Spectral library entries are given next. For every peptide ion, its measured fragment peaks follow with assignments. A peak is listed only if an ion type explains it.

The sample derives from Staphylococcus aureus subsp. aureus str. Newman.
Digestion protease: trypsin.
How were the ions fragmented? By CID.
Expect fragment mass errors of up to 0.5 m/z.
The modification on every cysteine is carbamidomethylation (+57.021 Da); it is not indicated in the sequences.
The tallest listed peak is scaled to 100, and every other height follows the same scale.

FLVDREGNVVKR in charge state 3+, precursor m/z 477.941
233.2 | 13 "a2"; 261.1 | 6 "b2"
336.9 | 2 "y6++"; 391.4 | 3 "y10+++"
402.3 | 3 "y3"; 429.2 | 3 "y11+++"
537.0 | 11 "y9++"; 577.7 | 8 "y10-H2O++ or y10-NH3++"
586.5 | 100 "y10++"; 620.5 | 8 "b11-H2O++"
643.1 | 13 "y11++"
P(correct): 99%

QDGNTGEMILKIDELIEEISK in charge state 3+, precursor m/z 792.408
476.4 | 12 "y4"; 499.3 | 17 "b5-NH3"
538.3 | 9 "y9++"; 605.5 | 36 "y5"
658.9 | 38 "y11++"; 699.6 | 41 "b13-H2O++"
715.7 | 35 "y12++"; 718.5 | 51 "y6"
719.5 | 12 "y6 isotope"; 772.2 | 22 "y13++"
815.5 | 12 "b8-H2O"; 831.7 | 33 "y7"
837.5 | 35 "y14++"; 902.3 | 19 "y15++"
928.5 | 34 "b9-H2O"; 930.8 | 100 "y16++"
960.6 | 32 "y8"; 961.7 | 11 "y8 isotope"
981.3 | 61 "y17++"; 1038.4 | 10 "y18++"
1041.6 | 50 "b10-H2O"; 1042.7 | 35 "b10-H2O isotope"
1062.6 | 10 "b19-H2O++"; 1066.9 | 74 "y19++"
1075.7 | 60 "y9"; 1076.8 | 19 "y9 isotope"
1106.4 | 11 "b20-H2O++"; 1124.2 | 12 "y20++"
1188.9 | 51 "y10"; 1189.8 | 15 "y10 isotope"
1317.0 | 10 "y11"; 1527.9 | 10 "b14-NH3"
P(correct): 99%

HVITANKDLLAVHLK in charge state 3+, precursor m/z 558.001
237.2 | 18 "b2"; 332.3 | 6 "b3-H2O"
397.3 | 8 "y3"; 440.4 | 17 "b8++"
455.0 | 6 "y8++"; 496.5 | 22 "y4"
567.4 | 21 "y5"; 588.9 | 9 "b11++"
636.4 | 14 "b6"; 662.0 | 9 "y12++"
680.6 | 22 "y6"; 681.5 | 7 "y6 isotope"
707.2 | 17 "b13++"; 709.7 | 18 "y13-H2O++"
718.7 | 100 "y13++"; 763.7 | 15 "b14++"
768.3 | 23 "y14++"; 793.7 | 16 "y7"
908.7 | 14 "y8"; 909.7 | 7 "y8 isotope"
P(correct): 99%

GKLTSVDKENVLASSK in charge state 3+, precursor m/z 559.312
186.1 | 7 "b2"; 281.2 | 5 "b3-H2O"
299.2 | 3 "b3"; 392.2 | 5 "y4"
400.3 | 4 "b4"; 488.4 | 8 "y9++"
505.3 | 13 "y5"; 506.3 | 3 "y5 isotope"
604.5 | 3 "y6"; 639.0 | 18 "y12++"
689.5 | 60 "y13++"; 718.4 | 6 "y7"
737.1 | 14 "y14-H2O++"; 746.1 | 100 "y14++"
829.6 | 3 "b8"; 847.6 | 3 "y8"
P(correct): 99%

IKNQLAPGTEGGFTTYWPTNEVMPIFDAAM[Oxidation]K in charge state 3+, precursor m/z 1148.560
551.4 | 8 "y5"; 555.4 | 17 "b11++"
668.4 | 28 "b6"; 669.4 | 9 "b6 isotope"
698.3 | 7 "y6"; 790.5 | 29 "y14++"
883.8 | 37 "y15++"; 908.5 | 74 "y8"
909.6 | 19 "y8 isotope"; 933.1 | 22 "b17++"
981.8 | 7 "b18++"; 1039.6 | 57 "y9"
1040.6 | 22 "y9 isotope"; 1052.7 | 12 "b10"
1138.6 | 8 "y10"; 1203.2 | 12 "b22++"
1267.7 | 13 "y11"; 1268.9 | 24 "b23++"
1381.9 | 7 "y12"; 1389.0 | 100 "y25++"
1424.6 | 24 "y26++"; 1447.6 | 8 "b26++"
1515.9 | 7 "b15"; 1562.8 | 7 "y14-NH3"
1579.9 | 82 "y14"; 1580.9 | 55 "y14 isotope"
1678.9 | 21 "b16"; 1679.9 | 21 "b16 isotope"
1747.9 | 7 "y15-H2O"; 1765.9 | 15 "y15"
1766.9 | 15 "y15 isotope"; 1865.0 | 52 "b17"
1866.0 | 13 "b17 isotope"
P(correct): 99%